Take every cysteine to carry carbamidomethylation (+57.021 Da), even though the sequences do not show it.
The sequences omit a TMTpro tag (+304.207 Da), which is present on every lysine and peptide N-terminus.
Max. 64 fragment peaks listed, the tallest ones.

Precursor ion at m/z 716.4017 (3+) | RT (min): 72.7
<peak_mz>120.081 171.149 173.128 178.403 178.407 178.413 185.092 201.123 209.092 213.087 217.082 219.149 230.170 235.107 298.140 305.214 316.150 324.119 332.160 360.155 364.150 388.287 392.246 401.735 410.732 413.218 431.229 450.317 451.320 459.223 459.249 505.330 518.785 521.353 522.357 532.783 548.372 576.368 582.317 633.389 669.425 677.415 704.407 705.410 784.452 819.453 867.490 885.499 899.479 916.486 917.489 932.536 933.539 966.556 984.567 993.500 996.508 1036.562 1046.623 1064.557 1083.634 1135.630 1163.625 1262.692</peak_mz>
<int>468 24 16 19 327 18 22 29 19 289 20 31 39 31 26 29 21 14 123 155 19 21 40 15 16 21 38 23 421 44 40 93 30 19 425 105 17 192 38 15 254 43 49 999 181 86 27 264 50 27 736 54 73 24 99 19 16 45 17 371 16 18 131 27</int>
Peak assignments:
| m/z | ion |
|---|---|
| 451.320 | y1 +K |
| 522.357 | y2 +A |
| 669.425 | y3 +F |
| 784.452 | y4 +D |
| 885.499 | y5 +T |
| 984.567 | y6 +V |
| 1083.634 | y7 +V |
| 392.246 | b1 +S |
| 505.330 | b2 +L |
| 576.368 | b3 +A |
| 705.410 | b4 +E |
| 917.489 | b6 +PD |
| 1064.557 | b7 +F |
| 1163.625 | b8 +V |
| 1262.692 | b9 +V |
| 867.490 | y5-H2O |
| 966.556 | y6-H2O |
| 899.479 | b6-H2O |
| 548.372 | a3 |
| 677.415 | a4 |
| 1036.562 | a7 |
| 1135.630 | a8 |
| 173.128 | internal VT-CO |
| 185.092 | internal PD-CO |
| 201.123 | internal VT |
| 213.087 | internal PD |
| 217.082 | internal TD |
| 298.140 | internal AEP |
| 316.150 | internal VTD |
| 360.155 | internal PDF |
| 364.150 | internal TDF |
| 459.223 | internal PDFV |
| 120.081 | F immonium |
| 305.214 | whole tag |
Suggested sequence: SLAEPDFVVTDFAK
Probability: 0.99
Competing matches: n/a
Calculated mass: 2146.1807 Da
Precursor error: +1.2 ppm
Bond coverage: 12 of 13
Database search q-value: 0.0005
Source protein: Ubiquitin-like modifier-activating enzyme 1 (UBA1, P22314)
Measured neutral mass: 2146.183 Da
Termini: one end was not made by the enzyme
Residues whose order the peaks leave open: P5-D6

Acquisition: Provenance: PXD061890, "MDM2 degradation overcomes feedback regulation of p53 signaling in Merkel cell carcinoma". Sample source (organism): Homo sapiens. Digestion protease: trypsin. Setup: Orbitrap Fusion Lumos, HCD.